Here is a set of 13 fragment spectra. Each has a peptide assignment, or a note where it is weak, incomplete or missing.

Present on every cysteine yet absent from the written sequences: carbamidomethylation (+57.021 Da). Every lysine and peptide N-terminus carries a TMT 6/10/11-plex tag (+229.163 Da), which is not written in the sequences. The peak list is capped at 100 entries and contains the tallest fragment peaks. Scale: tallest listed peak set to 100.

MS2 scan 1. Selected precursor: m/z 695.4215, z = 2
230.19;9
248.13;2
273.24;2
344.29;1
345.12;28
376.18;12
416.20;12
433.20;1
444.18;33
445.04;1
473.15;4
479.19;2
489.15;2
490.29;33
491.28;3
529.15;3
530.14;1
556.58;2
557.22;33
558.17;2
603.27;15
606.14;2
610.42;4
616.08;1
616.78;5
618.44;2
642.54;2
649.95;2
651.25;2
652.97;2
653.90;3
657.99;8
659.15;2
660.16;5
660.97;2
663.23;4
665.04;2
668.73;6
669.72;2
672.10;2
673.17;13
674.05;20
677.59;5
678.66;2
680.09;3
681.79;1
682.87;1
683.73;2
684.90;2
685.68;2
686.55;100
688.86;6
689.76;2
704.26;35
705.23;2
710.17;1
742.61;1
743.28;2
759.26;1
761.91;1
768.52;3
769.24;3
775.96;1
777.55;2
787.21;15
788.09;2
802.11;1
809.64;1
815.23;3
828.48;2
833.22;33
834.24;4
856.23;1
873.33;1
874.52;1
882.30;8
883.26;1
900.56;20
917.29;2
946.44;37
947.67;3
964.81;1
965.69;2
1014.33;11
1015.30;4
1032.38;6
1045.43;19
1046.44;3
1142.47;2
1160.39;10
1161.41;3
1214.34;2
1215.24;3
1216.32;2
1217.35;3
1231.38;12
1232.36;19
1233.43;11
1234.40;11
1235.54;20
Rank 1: DVIETINK [confident]
Chemical formula: C56[13C]8H110N12[15N]2O19 | Precursor mass error: +0.3 ppm | Share of listed intensity explained: 64% | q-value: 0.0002 | Species: Mus musculus | Observed mass: 1388.828 Da
Peak annotations: 345.12 = b1, 376.18 = y1, 416.20 = a2, 444.18 = b2, 445.04 = b2 isotope, 473.15 = y2-NH3, 490.29 = y2, 491.28 = y2 isotope, 529.15 = a3, 557.22 = b3, 558.17 = b3 isotope, 603.27 = y3, 686.55 = prec-H2O^2+, 704.26 = y4, 705.23 = y4 isotope, 769.24 = b5-H2O, 787.21 = b5, 788.09 = b5 isotope, 815.23 = y5-H2O, 833.22 = y5, 834.24 = y5 isotope, 882.30 = b6-H2O, 883.26 = b6-H2O isotope, 900.56 = b6, 946.44 = y6, 1014.33 = b7, 1015.30 = b7 isotope, 1045.43 = y7, 1046.44 = y7 isotope

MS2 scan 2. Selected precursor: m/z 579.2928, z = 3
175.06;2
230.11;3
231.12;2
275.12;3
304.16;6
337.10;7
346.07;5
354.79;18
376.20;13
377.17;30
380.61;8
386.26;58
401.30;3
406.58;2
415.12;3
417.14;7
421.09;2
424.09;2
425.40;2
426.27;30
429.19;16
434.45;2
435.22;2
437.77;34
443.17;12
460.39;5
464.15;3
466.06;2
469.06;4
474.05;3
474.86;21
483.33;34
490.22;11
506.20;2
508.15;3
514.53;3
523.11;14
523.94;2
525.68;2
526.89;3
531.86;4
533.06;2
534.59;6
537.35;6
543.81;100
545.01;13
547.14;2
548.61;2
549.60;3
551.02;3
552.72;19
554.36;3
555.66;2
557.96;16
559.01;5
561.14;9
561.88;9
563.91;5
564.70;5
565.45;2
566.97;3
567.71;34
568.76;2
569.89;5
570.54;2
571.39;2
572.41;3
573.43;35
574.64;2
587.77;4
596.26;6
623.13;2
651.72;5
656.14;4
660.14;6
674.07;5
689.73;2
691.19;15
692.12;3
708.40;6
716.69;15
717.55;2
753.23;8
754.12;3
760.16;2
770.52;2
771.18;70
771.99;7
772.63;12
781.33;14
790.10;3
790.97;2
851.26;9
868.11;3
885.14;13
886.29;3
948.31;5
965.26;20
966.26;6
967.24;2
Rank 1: FLSNCNPEQLER [confident]
Chemical formula: C71[13C]4H119N20[15N]O24S | Precursor mass error: +0.2 ppm | Share of listed intensity explained: 44% | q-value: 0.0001 | Species: Mus musculus | Observed mass: 1734.857 Da
Peak annotations: 175.06 = y1, 377.17 = b1, 386.26 = y6^2+, 417.14 = y3, 426.27 = b5^2+, 443.17 = y7^2+, 483.33 = b6^2+, 490.22 = b2, 523.11 = y8^2+, 573.43 = prec-H2O^3+, 656.14 = y5-H2O, 691.19 = b4, 692.12 = b4 isotope, 716.69 = b10^2+, 771.18 = y6, 771.99 = y6 isotope, 781.33 = b11^2+, 851.26 = b5, 885.14 = y7, 886.29 = y7 isotope, 965.26 = b6, 966.26 = b6 isotope

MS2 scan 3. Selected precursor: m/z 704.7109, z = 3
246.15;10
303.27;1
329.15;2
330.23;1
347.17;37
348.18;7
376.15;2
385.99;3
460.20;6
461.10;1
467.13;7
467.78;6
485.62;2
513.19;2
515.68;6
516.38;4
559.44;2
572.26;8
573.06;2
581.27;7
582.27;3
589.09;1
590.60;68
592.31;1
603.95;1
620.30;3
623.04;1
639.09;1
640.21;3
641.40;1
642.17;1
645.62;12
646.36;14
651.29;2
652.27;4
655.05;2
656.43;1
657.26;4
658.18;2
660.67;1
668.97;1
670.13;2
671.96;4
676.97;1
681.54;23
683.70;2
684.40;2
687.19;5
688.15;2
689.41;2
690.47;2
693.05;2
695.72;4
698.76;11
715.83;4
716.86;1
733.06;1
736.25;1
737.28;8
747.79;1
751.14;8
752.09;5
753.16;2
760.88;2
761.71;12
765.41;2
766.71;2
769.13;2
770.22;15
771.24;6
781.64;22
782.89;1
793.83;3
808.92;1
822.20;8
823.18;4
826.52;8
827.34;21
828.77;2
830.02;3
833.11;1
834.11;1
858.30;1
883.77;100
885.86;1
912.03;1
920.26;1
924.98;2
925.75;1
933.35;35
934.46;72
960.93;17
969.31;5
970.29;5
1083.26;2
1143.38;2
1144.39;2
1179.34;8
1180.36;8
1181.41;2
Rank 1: LGAADLYPLFACMLTAR [confident]
Chemical formula: C93[13C]4H155N22[15N]O25S2 | Precursor mass error: -0.1 ppm | Share of listed intensity explained: 69% | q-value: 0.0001 | Species: Mus musculus | Observed mass: 2111.111 Da
Peak annotations: 246.15 = y2, 347.17 = y3, 460.20 = y4, 461.10 = y4 isotope, 515.68 = b8^2+, 572.26 = b9^2+, 590.60 = y10^2+, 646.36 = b10^2+, 657.26 = b5, 658.18 = b5 isotope, 681.54 = b11^2+, 698.76 = prec-H2O^3+, 751.14 = y6, 752.09 = y6 isotope, 761.71 = b12^2+, 770.22 = b6, 771.24 = b6 isotope, 822.20 = y7, 823.18 = y7 isotope, 827.34 = b13^2+, 883.77 = b14^2+, 933.35 = b7, 934.46 = b15^2+, 960.93 = b16-H2O^2+ or b16-NH3^2+, 1143.38 = b9, 1179.34 = y10

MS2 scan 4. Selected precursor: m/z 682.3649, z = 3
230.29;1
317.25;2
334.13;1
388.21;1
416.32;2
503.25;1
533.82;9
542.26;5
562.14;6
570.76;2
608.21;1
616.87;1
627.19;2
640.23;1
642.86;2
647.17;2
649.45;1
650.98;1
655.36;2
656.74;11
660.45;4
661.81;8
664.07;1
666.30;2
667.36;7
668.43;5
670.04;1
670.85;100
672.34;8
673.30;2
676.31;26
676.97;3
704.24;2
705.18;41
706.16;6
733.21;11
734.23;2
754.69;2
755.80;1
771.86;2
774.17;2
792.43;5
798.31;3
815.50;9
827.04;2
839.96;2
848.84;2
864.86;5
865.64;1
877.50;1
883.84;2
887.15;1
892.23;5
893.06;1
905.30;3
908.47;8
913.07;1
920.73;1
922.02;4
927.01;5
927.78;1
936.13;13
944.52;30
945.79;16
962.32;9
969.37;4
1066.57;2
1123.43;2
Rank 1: SVSSDSLGPPRPVSTSSR [confident]
Chemical formula: C82[13C]4H146N25[15N]O31 | Precursor mass error: -1.1 ppm | Share of listed intensity explained: 71% | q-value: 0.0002 | Species: Mus musculus | Observed mass: 2044.073 Da
Peak annotations: 317.25 = b1, 542.26 = y10^2+, 570.76 = y11^2+, 656.74 = b11^2+, 661.81 = y13-H2O^2+, 670.85 = y13^2+, 676.31 = prec-H2O^3+, 705.18 = b5 or b12^2+, 733.21 = y7, 734.23 = y7 isotope, 771.86 = y15^2+, 774.17 = b6-H2O, 792.43 = b6, 798.31 = b14^2+, 815.50 = y16^2+, 864.86 = y17^2+, 892.23 = b16^2+, 905.30 = b7, 927.01 = b17-H2O^2+, 936.13 = b17^2+, 944.52 = b8-H2O, 962.32 = b8, 969.37 = y9-NH3

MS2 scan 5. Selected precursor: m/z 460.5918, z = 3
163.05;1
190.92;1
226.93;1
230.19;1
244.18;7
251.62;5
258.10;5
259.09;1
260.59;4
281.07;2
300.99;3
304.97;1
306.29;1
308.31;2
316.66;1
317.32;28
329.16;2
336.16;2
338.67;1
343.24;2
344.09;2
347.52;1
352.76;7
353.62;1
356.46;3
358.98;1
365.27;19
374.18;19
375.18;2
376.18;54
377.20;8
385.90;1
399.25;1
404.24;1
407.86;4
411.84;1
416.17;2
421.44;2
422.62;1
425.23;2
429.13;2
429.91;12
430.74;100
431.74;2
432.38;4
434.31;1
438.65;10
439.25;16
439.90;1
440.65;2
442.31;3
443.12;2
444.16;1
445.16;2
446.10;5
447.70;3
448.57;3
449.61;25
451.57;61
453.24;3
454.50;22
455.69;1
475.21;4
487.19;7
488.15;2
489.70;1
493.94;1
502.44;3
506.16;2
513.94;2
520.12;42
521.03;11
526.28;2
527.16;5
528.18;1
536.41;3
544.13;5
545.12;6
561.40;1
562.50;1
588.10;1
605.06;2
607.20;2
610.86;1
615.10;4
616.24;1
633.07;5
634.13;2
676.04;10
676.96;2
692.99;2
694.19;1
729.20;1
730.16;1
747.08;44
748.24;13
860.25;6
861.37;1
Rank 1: PCFLPCK [unlikely]; or EQM[+15.9949]LEQK [unlikely]; or MICLPCK [unlikely]
Observed mass: 1378.754 Da
Peak annotations for the leading candidate: 317.32 = y3^2+, 365.27 = b4-H2O^2+ or y4-NH3^2+, 374.18 = b4^2+ or y4^2+, 376.18 = y1, 377.20 = y1 isotope, 438.65 = y5-NH3^2+ or y5-H2O^2+, 454.50 = prec-H2O^3+, 487.19 = b2, 488.15 = b2 isotope, 527.16 = y6^2+, 536.41 = y2

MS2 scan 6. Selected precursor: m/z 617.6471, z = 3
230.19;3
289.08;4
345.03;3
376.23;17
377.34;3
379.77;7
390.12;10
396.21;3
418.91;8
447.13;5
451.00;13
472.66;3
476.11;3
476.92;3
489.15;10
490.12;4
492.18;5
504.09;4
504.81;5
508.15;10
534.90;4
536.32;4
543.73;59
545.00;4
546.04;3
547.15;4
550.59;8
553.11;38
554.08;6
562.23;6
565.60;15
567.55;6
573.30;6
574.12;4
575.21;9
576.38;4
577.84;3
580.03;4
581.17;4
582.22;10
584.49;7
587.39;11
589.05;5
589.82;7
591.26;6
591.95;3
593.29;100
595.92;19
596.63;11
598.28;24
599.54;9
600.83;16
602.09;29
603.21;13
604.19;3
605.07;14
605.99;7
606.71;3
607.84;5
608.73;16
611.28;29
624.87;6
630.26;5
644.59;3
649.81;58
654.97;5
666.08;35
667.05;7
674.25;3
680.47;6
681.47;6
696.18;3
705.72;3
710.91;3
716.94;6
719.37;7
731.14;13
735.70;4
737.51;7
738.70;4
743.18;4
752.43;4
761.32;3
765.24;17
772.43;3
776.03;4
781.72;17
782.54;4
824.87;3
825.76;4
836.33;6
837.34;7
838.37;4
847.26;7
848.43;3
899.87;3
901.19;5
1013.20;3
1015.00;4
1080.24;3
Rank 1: CADPDLNAVLYTNR [confident]
Chemical formula: C76[13C]4H128N21[15N]O26S | Precursor mass error: -0.0 ppm | Share of listed intensity explained: 41% | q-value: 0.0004 | Species: Mus musculus | Observed mass: 1849.919 Da
Peak annotations: 289.08 = y2, 390.12 = y3 or b1, 418.91 = y7^2+, 508.15 = b7^2+, 543.73 = b8^2+, 553.11 = y4, 554.08 = y4 isotope, 593.29 = b9^2+, 649.81 = b10^2+, 666.08 = y5, 667.05 = y5 isotope, 731.14 = y13^2+ or b11^2+, 765.24 = y6, 781.72 = b12^2+, 836.33 = y7, 901.19 = b6

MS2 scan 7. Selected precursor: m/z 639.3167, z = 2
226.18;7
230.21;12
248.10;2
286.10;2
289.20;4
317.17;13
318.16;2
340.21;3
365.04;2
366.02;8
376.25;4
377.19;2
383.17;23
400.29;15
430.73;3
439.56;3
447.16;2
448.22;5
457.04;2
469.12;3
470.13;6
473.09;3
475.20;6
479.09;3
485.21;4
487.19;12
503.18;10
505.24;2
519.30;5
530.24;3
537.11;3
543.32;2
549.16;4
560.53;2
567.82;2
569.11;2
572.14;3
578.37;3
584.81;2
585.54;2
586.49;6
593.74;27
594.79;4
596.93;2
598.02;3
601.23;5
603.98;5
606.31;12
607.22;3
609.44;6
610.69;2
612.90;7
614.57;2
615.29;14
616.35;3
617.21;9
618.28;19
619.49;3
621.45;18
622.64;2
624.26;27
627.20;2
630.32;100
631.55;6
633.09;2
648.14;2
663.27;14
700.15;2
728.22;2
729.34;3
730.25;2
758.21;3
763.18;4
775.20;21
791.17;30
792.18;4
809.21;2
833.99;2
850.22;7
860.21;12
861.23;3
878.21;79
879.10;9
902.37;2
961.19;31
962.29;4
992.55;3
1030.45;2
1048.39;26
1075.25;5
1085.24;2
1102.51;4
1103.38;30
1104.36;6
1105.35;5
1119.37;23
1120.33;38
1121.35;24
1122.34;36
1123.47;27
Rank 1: SWCQSPQR [confident]
Chemical formula: C51[13C]4H85N16[15N]O16S | Precursor mass error: +0.2 ppm | Share of listed intensity explained: 48% | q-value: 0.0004 | Species: Mus musculus | Observed mass: 1276.619 Da
Peak annotations: 286.10 = y2-NH3, 289.20 = a1, 317.17 = b1, 383.17 = y3-NH3, 400.29 = y3, 469.12 = y4-H2O, 470.13 = y4-NH3, 475.20 = a2, 485.21 = b2-H2O, 487.19 = y4, 503.18 = b2, 615.29 = y5, 616.35 = y5 isotope, 630.32 = prec-H2O^2+, 663.27 = b3, 758.21 = y6-NH3, 775.20 = y6, 791.17 = b4, 792.18 = b4 isotope, 860.21 = b5-H2O, 878.21 = b5, 879.10 = b5 isotope, 961.19 = y7, 962.29 = y7 isotope, 1103.38 = b7, 1104.36 = b7 isotope

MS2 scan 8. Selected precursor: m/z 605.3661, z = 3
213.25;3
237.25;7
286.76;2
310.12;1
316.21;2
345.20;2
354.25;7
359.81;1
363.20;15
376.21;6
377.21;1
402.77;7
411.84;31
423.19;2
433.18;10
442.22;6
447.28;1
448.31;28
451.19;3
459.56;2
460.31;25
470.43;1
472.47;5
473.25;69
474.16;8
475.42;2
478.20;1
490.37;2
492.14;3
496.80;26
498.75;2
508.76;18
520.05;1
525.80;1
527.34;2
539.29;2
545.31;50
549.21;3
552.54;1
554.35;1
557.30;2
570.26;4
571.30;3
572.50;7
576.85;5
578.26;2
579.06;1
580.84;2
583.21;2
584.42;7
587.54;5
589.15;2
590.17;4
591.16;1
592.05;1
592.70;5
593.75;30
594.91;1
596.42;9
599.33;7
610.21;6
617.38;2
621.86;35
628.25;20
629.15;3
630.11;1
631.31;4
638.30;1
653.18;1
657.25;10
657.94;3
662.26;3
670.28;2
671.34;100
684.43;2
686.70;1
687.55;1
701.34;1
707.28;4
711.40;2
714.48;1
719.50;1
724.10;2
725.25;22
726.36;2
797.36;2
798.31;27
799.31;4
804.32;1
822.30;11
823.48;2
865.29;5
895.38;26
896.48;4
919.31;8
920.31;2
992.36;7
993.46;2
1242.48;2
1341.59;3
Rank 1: LVEGPPPPPEVPK [confident]
Chemical formula: C80[13C]8H142N16[15N]2O22 | Precursor mass error: +0.5 ppm | Share of listed intensity explained: 76% | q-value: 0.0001 | Species: Mus musculus | Observed mass: 1813.076 Da
Peak annotations: 363.20 = b5^2+, 376.21 = y1, 377.21 = y1 isotope, 411.84 = b6^2+, 442.22 = b2, 448.31 = y6^2+, 451.19 = b7-H2O^2+, 460.31 = b7^2+, 473.25 = y2, 474.16 = y2 isotope, 496.80 = y7^2+, 508.76 = b8^2+, 545.31 = y8^2+, 593.75 = y9^2+, 610.21 = b4-H2O, 621.86 = b10^2+, 628.25 = b4, 629.15 = b4 isotope, 662.26 = b11-H2O^2+, 671.34 = b11^2+, 707.28 = b5-H2O, 725.25 = b5, 726.36 = b5 isotope, 798.31 = y5, 799.31 = y5 isotope, 822.30 = b6, 823.48 = b6 isotope, 895.38 = y6, 896.48 = y6 isotope, 919.31 = b7, 920.31 = b7 isotope, 992.36 = y7, 993.46 = y7 isotope, 1242.48 = b10, 1341.59 = b11

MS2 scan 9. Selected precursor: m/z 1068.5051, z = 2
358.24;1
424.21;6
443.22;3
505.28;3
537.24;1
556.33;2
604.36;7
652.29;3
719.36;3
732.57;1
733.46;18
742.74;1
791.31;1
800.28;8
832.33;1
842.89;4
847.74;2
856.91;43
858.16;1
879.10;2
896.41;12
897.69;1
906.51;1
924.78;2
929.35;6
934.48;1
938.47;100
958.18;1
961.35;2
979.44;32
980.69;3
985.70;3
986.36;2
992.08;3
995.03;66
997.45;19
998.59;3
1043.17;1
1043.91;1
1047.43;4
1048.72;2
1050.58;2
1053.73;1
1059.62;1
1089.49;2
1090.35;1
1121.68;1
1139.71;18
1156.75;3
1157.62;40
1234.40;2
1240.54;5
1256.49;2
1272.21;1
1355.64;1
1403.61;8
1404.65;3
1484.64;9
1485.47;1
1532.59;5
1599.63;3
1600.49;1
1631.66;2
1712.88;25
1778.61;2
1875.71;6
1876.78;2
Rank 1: QFVEYTCPTEDIYLE [confident]
Chemical formula: C94[13C]4H143N18[15N]O32S | Precursor mass error: -0.7 ppm | Share of listed intensity explained: 44% | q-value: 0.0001 | Species: Mus musculus | Observed mass: 2134.996 Da
Peak annotations: 358.24 = b1, 424.21 = y3, 505.28 = b2, 537.24 = y4, 604.36 = b3, 652.29 = y5, 733.46 = b4, 896.41 = b5, 979.44 = y8, 997.45 = b6, 998.59 = b6 isotope, 1139.71 = y9 or b7-H2O, 1157.62 = b7, 1240.54 = y10, 1355.64 = b9, 1403.61 = y11, 1404.65 = y11 isotope, 1484.64 = b10, 1485.47 = b10 isotope, 1532.59 = y12, 1599.63 = b11, 1600.49 = b11 isotope, 1712.88 = b12, 1875.71 = b13, 1876.78 = b13 isotope

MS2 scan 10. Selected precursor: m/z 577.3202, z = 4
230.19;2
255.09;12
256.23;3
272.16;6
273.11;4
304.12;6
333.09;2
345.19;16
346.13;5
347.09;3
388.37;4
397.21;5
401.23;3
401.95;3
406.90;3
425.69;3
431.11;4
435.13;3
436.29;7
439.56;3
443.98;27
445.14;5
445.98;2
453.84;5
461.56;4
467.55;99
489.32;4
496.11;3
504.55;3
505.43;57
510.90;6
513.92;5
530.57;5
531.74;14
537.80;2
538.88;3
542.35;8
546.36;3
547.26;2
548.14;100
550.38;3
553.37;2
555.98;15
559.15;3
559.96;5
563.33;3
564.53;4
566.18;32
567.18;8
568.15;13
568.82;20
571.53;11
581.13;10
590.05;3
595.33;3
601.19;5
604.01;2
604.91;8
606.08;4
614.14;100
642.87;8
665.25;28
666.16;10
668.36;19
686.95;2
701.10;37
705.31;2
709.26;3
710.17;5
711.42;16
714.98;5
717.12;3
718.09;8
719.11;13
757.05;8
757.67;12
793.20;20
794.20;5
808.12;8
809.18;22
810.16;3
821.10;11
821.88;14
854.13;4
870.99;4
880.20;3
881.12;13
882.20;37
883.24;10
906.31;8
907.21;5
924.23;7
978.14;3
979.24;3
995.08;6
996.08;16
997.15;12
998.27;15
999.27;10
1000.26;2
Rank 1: RPGHALPDQQALQVVYER [confident]
Chemical formula: C99[13C]4H165N30[15N]O29 | Precursor mass error: +1.0 ppm | Share of listed intensity explained: 53% | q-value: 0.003 | Species: Mus musculus | Observed mass: 2305.252 Da
Peak annotations: 304.12 = y2, 443.98 = b10^3+, 467.55 = b11^3+, 505.43 = b12^3+, 548.14 = b13^3+, 566.18 = y4, 567.18 = y4 isotope, 581.13 = b14^3+, 614.14 = b15^3+, 665.25 = y5, 666.16 = y5 isotope, 668.36 = b16^3+, 701.10 = b11^2+, 711.42 = b17^3+, 757.67 = b12^2+, 793.20 = y6, 794.20 = y6 isotope, 821.88 = b13^2+

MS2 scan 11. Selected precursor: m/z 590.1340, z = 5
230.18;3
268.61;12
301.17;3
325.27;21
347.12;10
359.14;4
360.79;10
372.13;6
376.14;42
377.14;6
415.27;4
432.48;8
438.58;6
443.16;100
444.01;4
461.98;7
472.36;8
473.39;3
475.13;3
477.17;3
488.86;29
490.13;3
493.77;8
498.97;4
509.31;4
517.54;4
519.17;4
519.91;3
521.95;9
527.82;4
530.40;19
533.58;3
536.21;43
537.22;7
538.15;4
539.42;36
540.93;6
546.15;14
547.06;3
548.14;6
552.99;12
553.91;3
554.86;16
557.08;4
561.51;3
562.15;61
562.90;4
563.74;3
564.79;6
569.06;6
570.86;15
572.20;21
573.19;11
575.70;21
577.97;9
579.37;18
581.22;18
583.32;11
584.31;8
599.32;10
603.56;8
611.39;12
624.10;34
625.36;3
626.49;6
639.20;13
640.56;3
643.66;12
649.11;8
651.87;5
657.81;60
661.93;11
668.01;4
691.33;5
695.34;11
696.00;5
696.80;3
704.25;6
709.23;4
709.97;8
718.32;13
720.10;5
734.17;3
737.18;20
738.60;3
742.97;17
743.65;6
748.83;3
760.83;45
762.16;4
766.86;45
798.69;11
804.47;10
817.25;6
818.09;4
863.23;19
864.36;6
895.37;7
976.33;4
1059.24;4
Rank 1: LFEDELTLDNLTRPQLVALCK [confident]
Chemical formula: C126[13C]8H222N30[15N]2O39S | Precursor mass error: +1.2 ppm | Share of listed intensity explained: 32% | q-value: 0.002 | Species: Mus musculus | Observed mass: 2945.634 Da
Peak annotations: 268.61 = y2^2+, 325.27 = y3^2+, 360.79 = y4^2+, 376.14 = y1, 377.14 = y1 isotope, 472.36 = y10^3+ or b2-H2O, 490.13 = b2, 536.21 = y2, 537.22 = y2 isotope, 539.42 = b7^2+, 579.37 = y8^2+, 624.10 = y14^3+, 657.81 = y15^3+ or y9^2+, 734.17 = b4, 766.86 = b11^2+, 863.23 = b5, 864.36 = b5 isotope, 976.33 = b6

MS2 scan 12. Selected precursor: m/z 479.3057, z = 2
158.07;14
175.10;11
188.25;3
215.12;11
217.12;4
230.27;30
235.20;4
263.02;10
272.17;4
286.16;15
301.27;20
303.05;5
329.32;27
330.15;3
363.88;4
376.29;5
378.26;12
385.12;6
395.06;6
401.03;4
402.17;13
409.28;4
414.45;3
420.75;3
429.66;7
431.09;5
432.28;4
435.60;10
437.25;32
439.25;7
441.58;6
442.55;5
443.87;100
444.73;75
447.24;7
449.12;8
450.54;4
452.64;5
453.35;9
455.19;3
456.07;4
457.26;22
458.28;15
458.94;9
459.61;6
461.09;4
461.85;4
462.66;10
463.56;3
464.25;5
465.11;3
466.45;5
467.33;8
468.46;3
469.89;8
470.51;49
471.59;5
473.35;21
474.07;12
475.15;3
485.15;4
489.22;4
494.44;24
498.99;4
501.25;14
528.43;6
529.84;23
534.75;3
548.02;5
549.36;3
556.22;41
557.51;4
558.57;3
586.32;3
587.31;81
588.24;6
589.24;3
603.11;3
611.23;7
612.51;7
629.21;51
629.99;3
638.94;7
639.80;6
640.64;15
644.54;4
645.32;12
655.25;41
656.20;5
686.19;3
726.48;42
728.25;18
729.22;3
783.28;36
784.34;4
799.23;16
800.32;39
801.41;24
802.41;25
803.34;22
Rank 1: VQVVAGR [confident]
Chemical formula: C39[13C]4H77N12[15N]O11 | Precursor mass error: -0.2 ppm | Share of listed intensity explained: 30% | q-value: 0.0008 | Species: Mus musculus | Observed mass: 956.597 Da
Peak annotations: 158.07 = y1-NH3, 175.10 = y1, 301.27 = a1, 303.05 = y3, 329.32 = b1, 402.17 = y4, 439.25 = b2-H2O, 457.26 = b2, 470.51 = prec-H2O^2+, 501.25 = y5, 556.22 = b3, 629.21 = y6, 655.25 = b4, 656.20 = b4 isotope, 726.48 = b5, 783.28 = b6, 784.34 = b6 isotope

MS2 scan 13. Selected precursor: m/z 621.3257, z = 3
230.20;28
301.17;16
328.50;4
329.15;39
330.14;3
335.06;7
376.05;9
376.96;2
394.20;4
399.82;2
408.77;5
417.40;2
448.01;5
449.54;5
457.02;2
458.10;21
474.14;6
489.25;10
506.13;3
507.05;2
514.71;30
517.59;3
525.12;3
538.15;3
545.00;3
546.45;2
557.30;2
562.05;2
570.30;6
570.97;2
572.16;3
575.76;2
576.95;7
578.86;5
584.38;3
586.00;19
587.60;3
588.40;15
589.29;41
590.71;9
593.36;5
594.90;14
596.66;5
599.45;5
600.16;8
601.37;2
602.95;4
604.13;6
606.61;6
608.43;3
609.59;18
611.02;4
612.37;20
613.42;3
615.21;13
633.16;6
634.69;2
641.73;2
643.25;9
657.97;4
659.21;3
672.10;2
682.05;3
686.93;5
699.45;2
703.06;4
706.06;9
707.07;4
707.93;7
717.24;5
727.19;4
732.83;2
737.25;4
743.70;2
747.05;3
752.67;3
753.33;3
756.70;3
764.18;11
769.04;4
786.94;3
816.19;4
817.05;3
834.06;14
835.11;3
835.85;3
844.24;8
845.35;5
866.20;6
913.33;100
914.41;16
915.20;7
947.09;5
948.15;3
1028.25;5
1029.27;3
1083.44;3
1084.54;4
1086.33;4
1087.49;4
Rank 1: TTLNQQIQEELCR [probable]
Chemical formula: C74[13C]4H133N22[15N]O27S | Precursor mass error: -0.7 ppm | Share of listed intensity explained: 17% | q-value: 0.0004 | Species: Mus musculus | Observed mass: 1860.955 Da
Peak annotations: 335.06 = y2, 448.01 = y3, 458.10 = b6^2+, 514.71 = b7^2+, 576.95 = y4, 615.21 = prec-H2O^3+, 643.25 = b9^2+, 706.06 = y5, 707.07 = y5 isotope, 764.18 = b11^2+, 834.06 = y6, 835.11 = y6 isotope

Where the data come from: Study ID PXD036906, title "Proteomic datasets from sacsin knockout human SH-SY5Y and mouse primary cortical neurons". organism=Mus musculus. The proteins had been digested by trypsin. The experiment used CID for fragmentation. MS2 resolution: low (0.5 m/z tolerance).